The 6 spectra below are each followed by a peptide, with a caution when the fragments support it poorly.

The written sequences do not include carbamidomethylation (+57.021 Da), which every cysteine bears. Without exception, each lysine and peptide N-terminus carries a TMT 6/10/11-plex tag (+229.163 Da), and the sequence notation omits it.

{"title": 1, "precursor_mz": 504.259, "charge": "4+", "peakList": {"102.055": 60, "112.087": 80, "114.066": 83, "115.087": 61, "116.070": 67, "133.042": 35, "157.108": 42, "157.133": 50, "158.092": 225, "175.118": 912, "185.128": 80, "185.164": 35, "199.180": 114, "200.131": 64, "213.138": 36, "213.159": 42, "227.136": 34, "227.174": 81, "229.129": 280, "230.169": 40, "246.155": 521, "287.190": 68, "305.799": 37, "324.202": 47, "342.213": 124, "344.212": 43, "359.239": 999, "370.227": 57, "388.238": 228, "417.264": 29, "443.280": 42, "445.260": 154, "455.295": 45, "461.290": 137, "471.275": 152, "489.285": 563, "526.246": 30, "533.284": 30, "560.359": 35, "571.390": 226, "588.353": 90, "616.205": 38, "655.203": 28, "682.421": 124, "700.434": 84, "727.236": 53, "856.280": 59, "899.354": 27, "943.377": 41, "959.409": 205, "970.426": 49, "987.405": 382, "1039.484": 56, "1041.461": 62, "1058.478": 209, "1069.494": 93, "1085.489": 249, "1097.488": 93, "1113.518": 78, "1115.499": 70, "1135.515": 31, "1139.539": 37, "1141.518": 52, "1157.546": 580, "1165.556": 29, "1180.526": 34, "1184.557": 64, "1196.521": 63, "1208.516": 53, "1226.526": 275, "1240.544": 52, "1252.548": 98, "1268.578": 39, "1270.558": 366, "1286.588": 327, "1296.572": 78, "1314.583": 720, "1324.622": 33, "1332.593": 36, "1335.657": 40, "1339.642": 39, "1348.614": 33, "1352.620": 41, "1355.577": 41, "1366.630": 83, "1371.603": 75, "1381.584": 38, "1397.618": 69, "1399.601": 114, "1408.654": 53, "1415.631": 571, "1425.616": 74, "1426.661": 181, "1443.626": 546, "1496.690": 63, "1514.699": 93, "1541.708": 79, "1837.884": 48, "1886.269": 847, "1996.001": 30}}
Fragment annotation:
Imm-E 102.055
Imm-R-NH3 112.087
Imm-C(cam) 133.042
y1-H2O 157.108
int(LA-CO) 157.133
y1-NH3 158.092
y1 175.118
int(LA) 185.128
int(VL-CO) 185.164
int(LL-CO) 199.180
int(VL) 213.159
int(LL) 227.174
y2-NH3 229.129
cleaved tag 230.169
y2 246.155
b1 287.190
y3-NH3 342.213
y3 359.239
b2-H2O 370.227
b2 388.238
y4-NH3 455.295
a3 461.290
b3-H2O 471.275
b3 489.285
y9 2+ 533.284
a4 560.359
y5 571.390
b4 588.353
y6-H2O 682.421
y6 700.434
a10 1286.588
b10-H2O 1296.572
b10 1314.583
y11 1339.642
y12-H2O 1408.654
a11 1415.631
b11-H2O 1425.616
y12 1426.661
b11 1443.626
Call: GTTVSNCVVEEVLLAR + a calcium ion in place of two protons (+37.947 Da) (site open)
Posterior probability: 0.90

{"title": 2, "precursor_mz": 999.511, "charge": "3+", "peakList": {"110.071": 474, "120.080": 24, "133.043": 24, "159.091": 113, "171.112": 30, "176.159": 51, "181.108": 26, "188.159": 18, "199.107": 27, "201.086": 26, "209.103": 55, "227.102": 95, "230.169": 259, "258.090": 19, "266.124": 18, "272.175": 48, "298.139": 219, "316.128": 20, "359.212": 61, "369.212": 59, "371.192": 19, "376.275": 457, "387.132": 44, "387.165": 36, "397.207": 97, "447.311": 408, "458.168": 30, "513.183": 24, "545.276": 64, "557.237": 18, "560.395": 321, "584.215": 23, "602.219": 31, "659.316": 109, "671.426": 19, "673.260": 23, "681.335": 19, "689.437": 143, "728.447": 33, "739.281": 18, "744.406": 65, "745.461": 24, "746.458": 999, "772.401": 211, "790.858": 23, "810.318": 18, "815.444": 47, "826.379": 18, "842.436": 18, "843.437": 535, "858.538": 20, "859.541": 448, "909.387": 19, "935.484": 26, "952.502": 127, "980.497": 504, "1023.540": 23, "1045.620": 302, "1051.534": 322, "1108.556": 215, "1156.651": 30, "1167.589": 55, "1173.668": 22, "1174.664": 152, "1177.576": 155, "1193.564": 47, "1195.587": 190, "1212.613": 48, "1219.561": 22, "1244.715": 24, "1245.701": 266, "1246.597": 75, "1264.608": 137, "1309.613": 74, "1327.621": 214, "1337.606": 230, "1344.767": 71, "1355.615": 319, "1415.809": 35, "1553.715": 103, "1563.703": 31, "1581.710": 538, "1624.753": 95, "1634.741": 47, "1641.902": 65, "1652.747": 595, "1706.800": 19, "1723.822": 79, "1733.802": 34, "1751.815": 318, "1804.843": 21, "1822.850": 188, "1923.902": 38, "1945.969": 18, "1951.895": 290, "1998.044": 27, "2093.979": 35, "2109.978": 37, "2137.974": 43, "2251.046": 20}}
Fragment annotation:
Imm-H 110.071
Imm-C(cam) 133.043
Imm-W 159.091
int(AV) 171.112
int(AH-CO) 181.108
int(PE-CO) 199.107
int(EA) 201.086
int(AH) 209.103
int(PE) 227.102
cleaved tag 230.169
int(CP) 258.090
int(HAG) 266.124
int(PEA) 298.139
int(Q[Deamidated]W) 316.128
b1 359.212
int(EAVA) 371.192
y1 376.275
int(CPE) 387.132
int(AQ[Deamidated]W) 387.165
int(PEAV) 397.207
y2 447.311
int(CPEA) 458.168
b3 545.276
y3 560.395
b4 659.316
y4-H2O 671.426
y4 689.437
y5-H2O 728.447
a5 744.406
y5 746.458
b5 772.401
a6 815.444
b6 843.437
y6 859.541
a7 952.502
b7 980.497
a8 1023.540
y7 1045.620
b8 1051.534
b9 1108.556
y8-H2O 1156.651
a10 1167.589
y8 1174.664
b10-H2O 1177.576
b10 1195.587
y9 1245.701
a11 1327.621
b11-H2O 1337.606
y10 1344.767
b11 1355.615
y11 1415.809
a13 1553.715
b13-H2O 1563.703
b13 1581.710
a14 1624.753
b14-H2O 1634.741
y13 1641.902
b14 1652.747
a15 1723.822
b15-H2O 1733.802
b15 1751.815
b16-H2O 1804.843
b16 1822.850
a17 1923.902
y16 1945.969
b17 1951.895
a18 2109.978
b18 2137.974
b19 2251.046
Call: EGENLAHAGSCPEAVAQ[Deamidated]WIGELAK
Posterior probability: 0.99
Elemental formula: C125[13C]8H208N32[15N]2O42S; Intensity explained: 92%

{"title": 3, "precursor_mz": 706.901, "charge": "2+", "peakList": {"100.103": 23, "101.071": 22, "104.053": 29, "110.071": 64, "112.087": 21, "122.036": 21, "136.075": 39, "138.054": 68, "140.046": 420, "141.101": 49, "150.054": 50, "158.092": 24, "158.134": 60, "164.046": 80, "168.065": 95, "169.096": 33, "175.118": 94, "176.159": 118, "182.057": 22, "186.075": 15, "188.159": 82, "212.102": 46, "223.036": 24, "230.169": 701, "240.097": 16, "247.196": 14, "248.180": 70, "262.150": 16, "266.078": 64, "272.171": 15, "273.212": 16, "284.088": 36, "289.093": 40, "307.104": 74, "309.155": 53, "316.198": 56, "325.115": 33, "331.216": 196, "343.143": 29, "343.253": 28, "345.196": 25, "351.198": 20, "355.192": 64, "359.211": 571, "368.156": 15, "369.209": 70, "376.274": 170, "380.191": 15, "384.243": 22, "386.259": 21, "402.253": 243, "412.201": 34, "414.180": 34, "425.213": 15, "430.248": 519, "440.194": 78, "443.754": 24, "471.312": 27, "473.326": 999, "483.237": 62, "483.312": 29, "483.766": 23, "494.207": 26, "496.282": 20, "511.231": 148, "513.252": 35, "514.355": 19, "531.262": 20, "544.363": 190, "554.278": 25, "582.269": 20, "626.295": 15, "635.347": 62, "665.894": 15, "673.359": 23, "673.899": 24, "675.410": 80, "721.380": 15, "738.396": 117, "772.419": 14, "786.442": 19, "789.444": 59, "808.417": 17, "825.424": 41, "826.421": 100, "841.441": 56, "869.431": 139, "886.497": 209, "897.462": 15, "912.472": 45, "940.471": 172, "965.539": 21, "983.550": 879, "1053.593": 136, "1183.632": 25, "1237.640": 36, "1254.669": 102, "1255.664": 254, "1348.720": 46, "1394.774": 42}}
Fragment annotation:
Imm-M 104.053
int(AP-CO) 141.101
int(AP) 169.096
int(PN) 212.102
cleaved tag 230.169
int(PPN) 309.155
a1 331.216
int(PNM) 343.143
b1 359.211
y1 376.274
int(APPN) 380.191
a2 402.253
int(PNMA) 414.180
b2 430.248
int(PPNM) 440.194
y6 2+ 443.754
y2 473.326
y7-NH3 2+ 483.766
int(PPNMA) 511.231
y3 544.363
b5 738.396
y5-NH3 772.419
y5 789.444
a6 841.441
b6 869.431
y6 886.497
a7 912.472
b7 940.471
y7 983.550
Call: EAPPNMAPK
Posterior probability: 0.99
Elemental formula: C57[13C]8H107N13[15N]2O17S; Intensity explained: 63%

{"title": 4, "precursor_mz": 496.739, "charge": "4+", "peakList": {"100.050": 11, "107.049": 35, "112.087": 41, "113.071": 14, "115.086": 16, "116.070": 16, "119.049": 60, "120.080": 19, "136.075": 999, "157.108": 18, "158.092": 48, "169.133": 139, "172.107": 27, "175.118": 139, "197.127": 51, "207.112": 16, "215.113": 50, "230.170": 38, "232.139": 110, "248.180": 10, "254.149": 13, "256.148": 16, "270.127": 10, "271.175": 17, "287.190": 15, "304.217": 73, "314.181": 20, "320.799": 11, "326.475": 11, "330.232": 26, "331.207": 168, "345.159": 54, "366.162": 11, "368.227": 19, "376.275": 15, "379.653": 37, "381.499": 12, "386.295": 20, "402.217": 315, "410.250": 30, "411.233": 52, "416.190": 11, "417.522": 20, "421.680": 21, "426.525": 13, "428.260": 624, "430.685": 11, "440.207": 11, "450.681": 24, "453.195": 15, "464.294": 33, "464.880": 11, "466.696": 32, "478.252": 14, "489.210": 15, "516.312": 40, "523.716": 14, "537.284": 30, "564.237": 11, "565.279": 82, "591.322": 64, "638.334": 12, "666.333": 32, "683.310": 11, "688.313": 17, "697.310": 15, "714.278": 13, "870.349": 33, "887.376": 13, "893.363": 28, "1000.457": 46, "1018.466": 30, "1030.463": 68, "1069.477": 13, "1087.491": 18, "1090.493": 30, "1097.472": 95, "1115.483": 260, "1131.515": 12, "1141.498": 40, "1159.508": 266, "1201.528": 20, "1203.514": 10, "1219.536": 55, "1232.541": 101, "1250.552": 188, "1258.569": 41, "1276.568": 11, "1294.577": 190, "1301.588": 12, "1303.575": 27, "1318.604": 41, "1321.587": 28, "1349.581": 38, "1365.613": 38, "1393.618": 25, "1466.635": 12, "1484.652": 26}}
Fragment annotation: no assignments
Call: no confident match

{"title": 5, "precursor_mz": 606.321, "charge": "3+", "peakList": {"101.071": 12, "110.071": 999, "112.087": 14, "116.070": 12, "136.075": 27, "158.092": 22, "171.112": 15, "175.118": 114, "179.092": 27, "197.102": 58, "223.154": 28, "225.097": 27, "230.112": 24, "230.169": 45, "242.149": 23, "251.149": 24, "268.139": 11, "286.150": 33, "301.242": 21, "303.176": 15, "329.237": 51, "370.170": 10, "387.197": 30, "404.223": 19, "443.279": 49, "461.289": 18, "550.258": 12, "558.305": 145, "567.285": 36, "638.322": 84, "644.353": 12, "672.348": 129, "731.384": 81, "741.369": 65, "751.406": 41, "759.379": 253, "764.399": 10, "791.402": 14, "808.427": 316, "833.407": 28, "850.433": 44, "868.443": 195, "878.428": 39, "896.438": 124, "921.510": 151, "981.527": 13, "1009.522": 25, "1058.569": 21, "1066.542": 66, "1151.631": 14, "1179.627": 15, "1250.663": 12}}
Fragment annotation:
Imm-Q 101.071
Imm-H 110.071
Imm-R-NH3 112.087
Imm-Y 136.075
y1-NH3 158.092
int(LG) 171.112
y1 175.118
int(SH-CO) 197.102
int(HL-CO) 223.154
int(SH) 225.097
int(TQ) 230.112
cleaved tag 230.169
int(GLA) 242.149
int(HL) 251.149
y2-NH3 286.150
a1 301.242
y2 303.176
b1 329.237
y3-NH3 387.197
y3 404.223
b2 443.279
y4-NH3 550.258
b3 558.305
y4 567.285
y5 638.322
a4 644.353
b4 672.348
a5 731.384
b5-H2O 741.369
y6 751.406
b5 759.379
y7-NH3 791.402
y7 808.427
a6 868.443
b6-H2O 878.428
b6 896.438
y8 921.510
a7 981.527
b7 1009.522
y9 1058.569
b8 1066.542
a9 1151.631
b9 1179.627
b10 1250.663
Call: VNN[Deamidated]NSHLGLAYTQR
Posterior probability: 0.95
Elemental formula: C75[13C]4H126N23[15N]O25; Intensity explained: 96%

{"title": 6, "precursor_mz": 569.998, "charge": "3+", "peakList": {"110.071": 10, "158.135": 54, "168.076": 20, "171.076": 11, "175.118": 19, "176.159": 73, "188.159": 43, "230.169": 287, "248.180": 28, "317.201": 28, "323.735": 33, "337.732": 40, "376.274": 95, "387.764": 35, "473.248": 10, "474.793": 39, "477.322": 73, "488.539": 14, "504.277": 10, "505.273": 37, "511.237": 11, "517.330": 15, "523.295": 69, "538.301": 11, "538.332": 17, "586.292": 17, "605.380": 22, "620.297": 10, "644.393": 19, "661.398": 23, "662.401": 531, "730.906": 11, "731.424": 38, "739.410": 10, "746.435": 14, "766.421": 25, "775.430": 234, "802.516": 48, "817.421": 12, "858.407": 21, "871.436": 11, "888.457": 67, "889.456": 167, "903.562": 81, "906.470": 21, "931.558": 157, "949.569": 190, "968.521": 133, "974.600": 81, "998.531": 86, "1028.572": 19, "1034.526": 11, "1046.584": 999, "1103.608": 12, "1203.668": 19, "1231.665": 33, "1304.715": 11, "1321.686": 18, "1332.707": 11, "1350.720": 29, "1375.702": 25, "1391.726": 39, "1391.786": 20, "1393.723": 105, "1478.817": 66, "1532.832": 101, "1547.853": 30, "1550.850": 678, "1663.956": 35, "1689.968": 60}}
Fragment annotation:
cleaved tag 230.169
b1 317.201
b2 2+ 337.732
y1 376.274
y2 477.322
y3 605.380
y4-H2O 644.393
y4 662.401
b3 802.516
y6-H2O 888.457
a4 903.562
y6 906.470
b4 931.558
b5-H2O 1028.572
y7 1034.526
b5 1046.584
b6 1103.608
a7 1203.668
b7 1231.665
a8 1304.715
b8 1332.707
y8 1391.786
Call: SKQEN[Deamidated]GQTK
Posterior probability: 0.99
Elemental formula: C64[13C]12H129N16[15N]3O24; Intensity explained: 48%

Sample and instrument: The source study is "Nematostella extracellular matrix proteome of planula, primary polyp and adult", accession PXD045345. Biological source: Nematostella vectensis. The proteins had been digested by trypsin. Acquired on Q Exactive.